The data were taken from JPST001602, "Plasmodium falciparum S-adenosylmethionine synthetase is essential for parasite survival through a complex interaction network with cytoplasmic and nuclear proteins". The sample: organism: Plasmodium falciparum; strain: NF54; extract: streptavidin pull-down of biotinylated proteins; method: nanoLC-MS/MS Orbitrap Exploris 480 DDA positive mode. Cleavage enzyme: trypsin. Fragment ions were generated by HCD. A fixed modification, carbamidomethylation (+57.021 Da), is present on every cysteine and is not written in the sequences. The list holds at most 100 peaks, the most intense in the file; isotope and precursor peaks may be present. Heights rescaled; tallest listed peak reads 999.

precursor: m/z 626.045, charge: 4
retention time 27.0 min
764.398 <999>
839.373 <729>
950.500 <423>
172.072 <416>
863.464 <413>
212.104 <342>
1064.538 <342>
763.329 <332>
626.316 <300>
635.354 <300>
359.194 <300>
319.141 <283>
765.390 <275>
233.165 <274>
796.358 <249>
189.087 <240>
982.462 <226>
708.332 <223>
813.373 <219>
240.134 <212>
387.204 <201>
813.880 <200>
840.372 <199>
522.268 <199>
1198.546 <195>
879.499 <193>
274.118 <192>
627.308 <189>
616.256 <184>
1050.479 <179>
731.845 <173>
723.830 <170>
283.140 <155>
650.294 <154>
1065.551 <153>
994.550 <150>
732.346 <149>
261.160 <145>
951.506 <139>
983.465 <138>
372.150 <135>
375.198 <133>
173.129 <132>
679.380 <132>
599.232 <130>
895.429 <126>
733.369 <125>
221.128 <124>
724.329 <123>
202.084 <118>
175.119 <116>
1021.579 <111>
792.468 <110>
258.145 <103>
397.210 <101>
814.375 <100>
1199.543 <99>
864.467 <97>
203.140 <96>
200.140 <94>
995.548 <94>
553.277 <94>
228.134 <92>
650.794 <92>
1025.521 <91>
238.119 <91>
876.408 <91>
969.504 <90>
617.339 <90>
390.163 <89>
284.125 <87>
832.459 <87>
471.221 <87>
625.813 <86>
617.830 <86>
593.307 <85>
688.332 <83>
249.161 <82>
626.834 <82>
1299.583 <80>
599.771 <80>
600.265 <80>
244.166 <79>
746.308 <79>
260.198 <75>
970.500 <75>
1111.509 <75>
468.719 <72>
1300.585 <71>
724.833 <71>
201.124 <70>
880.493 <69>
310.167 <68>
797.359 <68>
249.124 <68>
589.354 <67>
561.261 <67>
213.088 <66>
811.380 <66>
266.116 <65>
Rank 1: KEDENFIYSNYEHVETQVEK
Confidence: high
Other possibilities: -
Modifications: none
Molecular formula: C110H161N27O40
Calculated monoisotopic mass: 2500.1394 Da
Bond coverage: 8 of 19
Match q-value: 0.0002
Measured neutral mass: 2500.151 Da
Identified fragments: {"240.134": "b2-H2O", "258.145": "b2", "599.232": "b5-NH3", "616.256": "b5", "688.332": "y11++", "731.845": "y12++", "732.346": "y12++ 13C", "733.369": "y6", "746.308": "b6-NH3", "763.329": "b6", "813.373": "y13++", "813.880": "y13++ 13C", "814.375": "y13++ 13C2", "876.408": "b7", "969.504": "y8", "970.500": "y8 13C"}